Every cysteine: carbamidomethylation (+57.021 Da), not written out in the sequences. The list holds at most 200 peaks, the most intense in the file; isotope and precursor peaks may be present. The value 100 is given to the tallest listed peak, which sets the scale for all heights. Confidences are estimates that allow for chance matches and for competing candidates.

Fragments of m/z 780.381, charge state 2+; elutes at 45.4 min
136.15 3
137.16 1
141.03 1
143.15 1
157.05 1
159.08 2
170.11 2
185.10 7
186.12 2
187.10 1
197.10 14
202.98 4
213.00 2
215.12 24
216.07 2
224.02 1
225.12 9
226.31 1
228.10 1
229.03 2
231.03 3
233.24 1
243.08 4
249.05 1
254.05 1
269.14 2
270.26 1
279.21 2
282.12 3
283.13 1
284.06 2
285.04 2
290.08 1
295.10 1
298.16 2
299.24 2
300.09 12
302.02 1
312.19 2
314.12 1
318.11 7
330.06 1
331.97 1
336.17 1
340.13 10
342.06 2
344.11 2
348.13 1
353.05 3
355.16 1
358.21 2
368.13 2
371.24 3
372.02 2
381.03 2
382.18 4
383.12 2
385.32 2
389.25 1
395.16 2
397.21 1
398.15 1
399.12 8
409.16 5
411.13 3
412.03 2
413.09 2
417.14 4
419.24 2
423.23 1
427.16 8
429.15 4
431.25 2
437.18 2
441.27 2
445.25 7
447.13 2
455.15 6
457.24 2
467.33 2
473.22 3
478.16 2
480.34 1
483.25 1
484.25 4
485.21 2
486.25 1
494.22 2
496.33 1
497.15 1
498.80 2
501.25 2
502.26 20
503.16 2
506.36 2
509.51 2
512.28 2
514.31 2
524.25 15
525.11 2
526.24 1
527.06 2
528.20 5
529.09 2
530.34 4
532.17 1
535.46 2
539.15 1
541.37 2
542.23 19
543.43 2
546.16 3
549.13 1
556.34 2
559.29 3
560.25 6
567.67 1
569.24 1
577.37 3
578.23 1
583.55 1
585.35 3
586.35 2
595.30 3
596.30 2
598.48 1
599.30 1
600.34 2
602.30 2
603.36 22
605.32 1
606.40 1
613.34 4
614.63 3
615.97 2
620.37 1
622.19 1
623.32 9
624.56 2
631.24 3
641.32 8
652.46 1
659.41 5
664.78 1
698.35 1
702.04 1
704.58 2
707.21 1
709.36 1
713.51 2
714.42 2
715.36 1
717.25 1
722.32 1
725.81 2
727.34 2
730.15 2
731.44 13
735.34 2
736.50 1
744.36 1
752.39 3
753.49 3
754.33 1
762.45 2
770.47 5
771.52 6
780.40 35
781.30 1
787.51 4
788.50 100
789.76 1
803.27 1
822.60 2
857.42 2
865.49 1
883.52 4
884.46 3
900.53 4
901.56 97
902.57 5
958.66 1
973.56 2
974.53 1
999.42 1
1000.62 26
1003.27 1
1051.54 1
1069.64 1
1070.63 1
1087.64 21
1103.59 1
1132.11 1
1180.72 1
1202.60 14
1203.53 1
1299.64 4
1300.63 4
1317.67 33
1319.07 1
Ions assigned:
* 136.15 = Imm-Y
* 185.10 = y1
* 215.12 = a2
* 225.12 = b2-H2O
* 243.08 = b2
* 340.13 = b3-H2O
* 358.21 = b3
* 427.16 = y3-H2O
* 455.15 = b4-H2O
* 473.22 = b4
* 484.25 = y4-H2O
* 485.21 = y4-H2O isotope
* 502.26 = y4
* 503.16 = y4 isotope
* 542.23 = b5-H2O
* 560.25 = b5
* 585.35 = y5-H2O
* 603.36 = y5
* 631.24 = a6
* 641.32 = b6-H2O
* 714.42 = y6-NH3
* 715.36 = y6-NH3 isotope
* 731.44 = y6
* 770.47 = y7-H2O
* 788.50 = y7
* 883.52 = y8-H2O
* 901.56 = y8
* 902.57 = y8 isotope
* 1000.62 = y9
* 1087.64 = y10
* 1202.60 = y11
* 1203.53 = y11 isotope
* 1299.64 = y12-H2O
* 1317.67 = y12
Assignment: EIDDSVLGQTGPYR(+10.01) (secure, 99%)
Modifications: a heavy SILAC label on R14 | Bonds covered: 10 of 13 | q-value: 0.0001 | Protein's organism: Homo sapiens | Order taken from the database: E1-I2, G11-Y13

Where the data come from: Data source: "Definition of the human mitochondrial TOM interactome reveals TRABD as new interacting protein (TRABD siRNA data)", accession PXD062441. Organism: Homo sapiens. Conditions of this sample: strain: HEK293 Flp-In T-REx; material: whole cell lysate; medium: SILAC DMEM high glucose with 10% dialyzed FBS; time: 72 h after siRNA transfection; silac mix: TRABD siRNA versus non-targeting siRNA. The proteins underwent trypsin digestion. How were the spectra acquired? On Orbitrap Ascend, using HCD. Fragment masses are of low resolution, good to about 0.5 m/z.